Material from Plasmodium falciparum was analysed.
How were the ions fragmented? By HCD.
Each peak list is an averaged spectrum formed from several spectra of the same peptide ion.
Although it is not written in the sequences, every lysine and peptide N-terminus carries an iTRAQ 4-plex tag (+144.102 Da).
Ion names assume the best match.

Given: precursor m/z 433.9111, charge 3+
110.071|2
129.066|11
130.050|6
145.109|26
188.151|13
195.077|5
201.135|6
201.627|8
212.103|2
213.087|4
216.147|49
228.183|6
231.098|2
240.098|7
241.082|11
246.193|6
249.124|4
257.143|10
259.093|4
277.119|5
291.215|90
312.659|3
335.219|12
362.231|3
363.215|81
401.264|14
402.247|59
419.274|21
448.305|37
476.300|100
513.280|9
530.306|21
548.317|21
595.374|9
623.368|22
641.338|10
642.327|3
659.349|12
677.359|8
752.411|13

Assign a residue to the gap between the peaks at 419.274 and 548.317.
Gap: 129.043 | Match: glutamate (E) | Residue mass: 129.043

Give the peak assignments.
whole tag at 145.109, a1 at 188.151, y2-NH3²⁺ at 201.627, b1 at 216.147, internal EE-CO at 231.098, internal EE-H2O at 241.082, internal FE-CO at 249.124, internal EE at 259.093, internal FE at 277.119, y1 at 291.215, a2 at 335.219, b2 at 363.215, y2-H2O at 401.264, y2-NH3 at 402.247, y2 at 419.274, a3 at 448.305, b3 at 476.300, y3-H2O at 530.306, y3 at 548.317, a4 at 595.374, b4 at 623.368, y4-H2O at 659.349, y4 at 677.359, b5 at 752.411

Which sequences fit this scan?
- AFLFEEQK 99%